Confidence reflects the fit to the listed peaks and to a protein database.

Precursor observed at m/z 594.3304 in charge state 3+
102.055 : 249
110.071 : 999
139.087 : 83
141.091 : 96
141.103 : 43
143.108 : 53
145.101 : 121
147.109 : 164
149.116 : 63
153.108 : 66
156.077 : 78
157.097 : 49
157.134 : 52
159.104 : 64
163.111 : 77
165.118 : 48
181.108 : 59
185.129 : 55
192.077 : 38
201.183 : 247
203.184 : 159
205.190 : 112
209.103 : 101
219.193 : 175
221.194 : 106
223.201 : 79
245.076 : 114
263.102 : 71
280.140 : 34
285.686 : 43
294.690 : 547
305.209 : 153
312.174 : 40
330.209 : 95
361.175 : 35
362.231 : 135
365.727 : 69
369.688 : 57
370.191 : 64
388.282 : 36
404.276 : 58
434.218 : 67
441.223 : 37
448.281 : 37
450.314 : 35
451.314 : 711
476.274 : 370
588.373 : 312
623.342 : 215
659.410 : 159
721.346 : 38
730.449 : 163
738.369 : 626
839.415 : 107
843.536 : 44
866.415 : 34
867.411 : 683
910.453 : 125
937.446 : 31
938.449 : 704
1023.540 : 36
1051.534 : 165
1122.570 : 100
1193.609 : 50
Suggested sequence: (itraq8)-GNFDEALAAHK(itraq8)
Posterior probability: 0.99
Alternatives: -
Modifications: an iTRAQ 8-plex tag on the N-terminus and an iTRAQ 8-plex tag on K11
Molecular formula: C65[13C]14H125N21[15N]2O23
Mass error: -2.0 ppm
Share of listed intensity explained: 75%
Cleavages seen: 10 of 10
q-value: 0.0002
Annotated peaks:
102.055 : 249 imm. E
110.071 : 999 imm. H
139.087 : 83 unknown
141.091 : 96 unknown
141.103 : 43 unknown
143.108 : 53 unknown
145.101 : 121 unknown
147.109 : 164 unknown
149.116 : 63 unknown
153.108 : 66 unknown
156.077 : 78 unknown
157.097 : 49 unknown
157.134 : 52 int. AL-CO
159.104 : 64 unknown
163.111 : 77 unknown
165.118 : 48 unknown
181.108 : 59 int. AH-CO
185.129 : 55 int. AL
192.077 : 38 unknown
201.183 : 247 unknown
203.184 : 159 unknown
205.190 : 112 unknown
209.103 : 101 int. AH
219.193 : 175 unknown
221.194 : 106 unknown
223.201 : 79 unknown
245.076 : 114 int. DE
263.102 : 71 int. FD
280.140 : 34 int. AAH
285.686 : 43 unknown
294.690 : 547 y2++
305.209 : 153 whole tag
312.174 : 40 unknown
330.209 : 95 y3++
361.175 : 35 unknown
362.231 : 135 b1+
365.727 : 69 y4++
369.688 : 57 unknown
370.191 : 64 unknown
388.282 : 36 unknown
404.276 : 58 unknown
434.218 : 67 unknown
441.223 : 37 unknown
448.281 : 37 a2+
450.314 : 35 unknown
451.314 : 711 y1+
476.274 : 370 b2+
588.373 : 312 y2+
623.342 : 215 b3+
659.410 : 159 y3+
721.346 : 38 b4-NH3+
730.449 : 163 y4+
738.369 : 626 b4+
839.415 : 107 a5+
843.536 : 44 y5+
866.415 : 34 unknown
867.411 : 683 b5+
910.453 : 125 a6+
937.446 : 31 unknown
938.449 : 704 b6+
1023.540 : 36 a7+
1051.534 : 165 b7+
1122.570 : 100 b8+
1193.609 : 50 b9+

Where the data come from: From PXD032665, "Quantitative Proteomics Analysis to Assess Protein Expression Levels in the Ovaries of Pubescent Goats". Organism(s): Capra hircus. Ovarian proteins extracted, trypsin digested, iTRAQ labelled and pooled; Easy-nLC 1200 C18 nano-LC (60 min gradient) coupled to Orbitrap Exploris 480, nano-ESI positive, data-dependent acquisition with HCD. Sample conditions: strain: Anhui white goat; material: ovary; itraq mix: prepubertal and pubertal ovaries. The digesting enzyme was trypsin.